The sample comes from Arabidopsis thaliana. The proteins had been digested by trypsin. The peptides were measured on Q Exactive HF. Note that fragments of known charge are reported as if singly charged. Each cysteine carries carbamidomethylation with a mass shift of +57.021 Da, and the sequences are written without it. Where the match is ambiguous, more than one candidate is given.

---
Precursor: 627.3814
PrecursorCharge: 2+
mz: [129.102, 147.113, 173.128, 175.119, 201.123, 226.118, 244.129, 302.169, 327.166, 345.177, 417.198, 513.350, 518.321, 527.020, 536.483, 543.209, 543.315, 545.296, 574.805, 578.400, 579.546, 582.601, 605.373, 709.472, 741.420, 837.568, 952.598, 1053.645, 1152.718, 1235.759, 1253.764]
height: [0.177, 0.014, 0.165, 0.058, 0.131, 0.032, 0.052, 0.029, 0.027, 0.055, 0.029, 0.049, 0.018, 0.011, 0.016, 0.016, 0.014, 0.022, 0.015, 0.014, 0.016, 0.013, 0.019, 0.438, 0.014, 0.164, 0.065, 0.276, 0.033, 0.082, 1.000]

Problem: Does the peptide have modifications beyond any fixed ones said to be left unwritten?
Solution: No, there is none to report.

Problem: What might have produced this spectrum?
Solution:
* TVTDKPVPIKR (99%)

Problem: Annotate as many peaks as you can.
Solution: 173.128: a2 | 175.119: y1 | 201.123: b2 | 244.129: int(DK) | 302.169: b3 | 327.166: int(TDK-H2O) | 345.177: int(TDK) | 417.198: b4 | 513.350: y4 | 518.321: y9-H2O 2+ | 545.296: b5 | 709.472: y6 | 741.420: b7 | 837.568: y7 | 952.598: y8 | 1053.645: y9 | 1152.718: y10 | 1253.764: p

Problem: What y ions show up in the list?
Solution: y1, y4, y6, y7, y8, y9 and y10.

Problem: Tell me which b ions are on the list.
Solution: b2, b3, b4, b5 and b7.